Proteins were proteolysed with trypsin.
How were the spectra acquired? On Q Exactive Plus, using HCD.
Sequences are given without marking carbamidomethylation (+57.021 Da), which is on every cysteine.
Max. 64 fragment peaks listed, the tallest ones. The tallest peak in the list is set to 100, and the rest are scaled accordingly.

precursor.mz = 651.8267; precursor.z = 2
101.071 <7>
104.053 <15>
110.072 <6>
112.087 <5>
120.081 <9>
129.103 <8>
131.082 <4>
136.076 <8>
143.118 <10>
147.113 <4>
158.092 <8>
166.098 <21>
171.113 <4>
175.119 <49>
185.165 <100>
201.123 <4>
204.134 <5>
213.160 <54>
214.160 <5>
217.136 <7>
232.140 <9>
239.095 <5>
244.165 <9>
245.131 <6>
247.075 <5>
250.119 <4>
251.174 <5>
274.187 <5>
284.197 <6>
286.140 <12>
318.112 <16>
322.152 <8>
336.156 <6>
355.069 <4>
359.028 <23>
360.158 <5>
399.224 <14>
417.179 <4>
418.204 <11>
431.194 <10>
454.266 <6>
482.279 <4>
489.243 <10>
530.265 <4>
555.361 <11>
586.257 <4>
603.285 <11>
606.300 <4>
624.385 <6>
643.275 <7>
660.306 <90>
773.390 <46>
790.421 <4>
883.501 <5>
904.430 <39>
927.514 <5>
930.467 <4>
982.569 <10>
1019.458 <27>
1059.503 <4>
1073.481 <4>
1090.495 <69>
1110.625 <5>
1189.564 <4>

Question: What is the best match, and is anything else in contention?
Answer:
- LVADMIGNAGADR (0.99)

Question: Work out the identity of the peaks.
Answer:
  175.119 y1
  418.204 y4
  489.243 y5
  603.285 y6
  660.306 y7
  773.390 y8
  904.430 y9
  1019.458 y10
  1090.495 y11
  1189.564 y12
  213.160 b2
  284.197 b3
  399.224 b4
  530.265 b5
  158.092 y1-NH3
  586.257 y6-NH3
  643.275 y7-NH3
  185.165 a2
  143.118 internal-VA-CO
  171.113 internal-VA
  217.136 internal-MI-CO
  245.131 internal-MI
  247.075 internal-DM
  286.140 internal-VAD
  318.112 internal-ADM
  360.158 internal-DMI
  417.179 internal-VADM
  431.194 internal-ADMI
  104.053 M immonium
  112.087 R-NH3 immonium